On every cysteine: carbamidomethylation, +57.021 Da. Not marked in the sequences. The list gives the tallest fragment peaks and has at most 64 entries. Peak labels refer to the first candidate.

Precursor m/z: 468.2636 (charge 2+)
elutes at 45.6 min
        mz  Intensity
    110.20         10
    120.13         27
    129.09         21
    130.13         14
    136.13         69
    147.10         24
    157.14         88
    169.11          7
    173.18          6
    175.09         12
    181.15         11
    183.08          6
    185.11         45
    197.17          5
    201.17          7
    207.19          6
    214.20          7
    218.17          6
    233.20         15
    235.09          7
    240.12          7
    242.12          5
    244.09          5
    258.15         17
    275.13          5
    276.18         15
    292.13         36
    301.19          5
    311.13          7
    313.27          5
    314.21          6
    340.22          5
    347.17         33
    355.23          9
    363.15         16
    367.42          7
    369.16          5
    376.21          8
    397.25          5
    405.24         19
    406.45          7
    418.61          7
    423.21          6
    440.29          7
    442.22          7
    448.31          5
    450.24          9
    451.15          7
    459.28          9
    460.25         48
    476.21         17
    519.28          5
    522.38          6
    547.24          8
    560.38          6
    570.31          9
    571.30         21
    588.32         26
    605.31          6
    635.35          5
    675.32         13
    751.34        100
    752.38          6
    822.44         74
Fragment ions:
| m/z | ion |
|---|---|
| 147.10 | y1 +K |
| 276.18 | y2 +E |
| 347.17 | y3 +A |
| 460.25 | y4 +L |
| 588.32 | y5 +Q |
| 751.34 | y6 +Y |
| 376.21 | y6(2+) |
| 822.44 | y7 +A |
| 185.11 | b2 +LA |
| 476.21 | b4 +YQ |
| 129.09 | y1-H2O |
| 258.15 | y2-H2O |
| 442.22 | y4-H2O |
| 570.31 | y5-H2O |
| 157.14 | a2 |
| 571.30 | b5-H2O or y5-NH3 |
| 136.13 | imm. Y |
| 752.38 | y6 13C |
Call: LAYQLAEK
P(correct): 99%
Modifications: none
Chemical formula: C43H70N10O13
Explained intensity: 61%
Backbone bonds with an ion: 7 of 7
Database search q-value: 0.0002
Residues whose order the peaks leave open: none

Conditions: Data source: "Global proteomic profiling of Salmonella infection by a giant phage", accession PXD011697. The sample was taken from Salmonella phage SPN3US. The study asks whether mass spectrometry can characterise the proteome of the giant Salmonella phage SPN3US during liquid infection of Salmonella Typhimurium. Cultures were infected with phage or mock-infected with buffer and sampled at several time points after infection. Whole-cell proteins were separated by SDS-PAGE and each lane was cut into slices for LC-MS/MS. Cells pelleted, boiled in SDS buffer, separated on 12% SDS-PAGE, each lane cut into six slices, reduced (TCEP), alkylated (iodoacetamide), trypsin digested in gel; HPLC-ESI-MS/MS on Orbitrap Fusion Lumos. Recorded for this sample: material: cells; medium: M9CA medium with glucose. The peptides result from digestion with trypsin. Instrument for these spectra: Orbitrap Fusion Lumos. Low-resolution MS/MS; allow 0.5 m/z on fragment masses.